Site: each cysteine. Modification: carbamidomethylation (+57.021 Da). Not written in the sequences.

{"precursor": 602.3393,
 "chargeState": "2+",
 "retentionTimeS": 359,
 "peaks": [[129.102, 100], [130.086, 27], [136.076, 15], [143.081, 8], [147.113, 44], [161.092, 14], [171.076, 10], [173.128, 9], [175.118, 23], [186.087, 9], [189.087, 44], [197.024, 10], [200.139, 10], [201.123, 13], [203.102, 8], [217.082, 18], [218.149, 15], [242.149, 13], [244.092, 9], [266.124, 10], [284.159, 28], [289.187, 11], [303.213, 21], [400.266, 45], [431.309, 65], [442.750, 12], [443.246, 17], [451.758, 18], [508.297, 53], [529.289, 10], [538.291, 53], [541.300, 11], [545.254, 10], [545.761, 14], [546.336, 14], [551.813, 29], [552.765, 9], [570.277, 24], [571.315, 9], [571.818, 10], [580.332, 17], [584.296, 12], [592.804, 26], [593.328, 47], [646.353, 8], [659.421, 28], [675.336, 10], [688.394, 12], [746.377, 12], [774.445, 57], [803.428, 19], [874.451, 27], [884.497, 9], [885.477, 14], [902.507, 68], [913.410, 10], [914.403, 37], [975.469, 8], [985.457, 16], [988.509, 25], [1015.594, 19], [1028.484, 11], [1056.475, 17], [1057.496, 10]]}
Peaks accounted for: 147.113 y1 +K, 303.213 y2 +R, 431.309 y3 +K, 546.336 y4 +D, 659.421 y5 +I, 774.445 y6 +D, 902.507 y7 +Q, 451.758 y7^2+, 1015.594 y8 +I, 508.297 y8^2+, 551.813 y9^2+ +S, 189.087 b2 +TS, 545.254 b5 +IQD, 529.289 b9^2+, 129.102 y1-H2O, 130.086 y1-NH3, 884.497 y7-H2O, 885.477 y7-NH3, 442.750 y7-H2O^2+, 443.246 y7-NH3^2+, 171.076 b2-H2O, 284.159 b3-H2O, 161.092 a2, 593.328 prec-H2O^2+, 173.128 int(SI-CO), 201.123 int(SI), 242.149 int(IQ), 244.092 int(QD)
Best candidate: TSIQDIDKRK, 99%
Mods: none
Elemental formula: C50H90N16O18
Monoisotopic mass: 1202.6619 Da
Explained intensity: 58%
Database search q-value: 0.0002
Precursor neutral mass: 1202.664 Da
Order not shown by the fragments: none

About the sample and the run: Proteolysis: trypsin. Fragmentation method: HCD.